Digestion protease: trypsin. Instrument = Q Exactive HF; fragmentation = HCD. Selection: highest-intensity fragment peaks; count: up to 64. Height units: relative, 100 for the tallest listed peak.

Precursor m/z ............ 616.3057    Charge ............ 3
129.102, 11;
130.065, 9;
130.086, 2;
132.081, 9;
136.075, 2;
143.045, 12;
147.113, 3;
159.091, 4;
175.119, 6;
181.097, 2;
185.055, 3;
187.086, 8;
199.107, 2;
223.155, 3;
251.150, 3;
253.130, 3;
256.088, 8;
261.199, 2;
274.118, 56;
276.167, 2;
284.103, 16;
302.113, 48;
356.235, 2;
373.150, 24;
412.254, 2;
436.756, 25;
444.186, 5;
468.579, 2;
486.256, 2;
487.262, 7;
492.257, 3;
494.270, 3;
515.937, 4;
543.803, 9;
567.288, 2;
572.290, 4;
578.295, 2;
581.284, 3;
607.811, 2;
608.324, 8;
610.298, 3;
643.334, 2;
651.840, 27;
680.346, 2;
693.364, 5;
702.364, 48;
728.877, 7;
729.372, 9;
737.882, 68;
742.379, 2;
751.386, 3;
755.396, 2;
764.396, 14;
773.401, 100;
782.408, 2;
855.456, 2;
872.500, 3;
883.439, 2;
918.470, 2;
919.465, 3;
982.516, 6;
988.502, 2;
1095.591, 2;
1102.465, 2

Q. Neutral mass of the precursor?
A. Computed: 1845.895 Da. Method: (m/z − 1.00728) × 3.

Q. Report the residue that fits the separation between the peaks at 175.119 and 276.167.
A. With a residue mass of 101.048, threonine (T) matches the gap of 101.048.

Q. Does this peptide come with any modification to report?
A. Modifications to report: none.

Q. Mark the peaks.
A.
175.119  y1
276.167  y2
487.262  y5
872.500  y8
436.756  y8++
494.270  y9++
543.803  y10++
608.324  y11++
651.840  y12++
702.364  y13++
737.882  y14++
492.257  y14+++
773.401  y15++
515.937  y15+++
302.113  b2
373.150  b3
444.186  b4
693.364  y13-H2O++
728.877  y14-H2O++
729.372  y14-NH3++
764.396  y15-H2O++
284.103  b2-H2O
274.118  a2
610.298  precursor-H2O+++
159.091  imm W

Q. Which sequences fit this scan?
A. DWAATSEVDKTRPGGTR
Assignment confidence: confident, 99%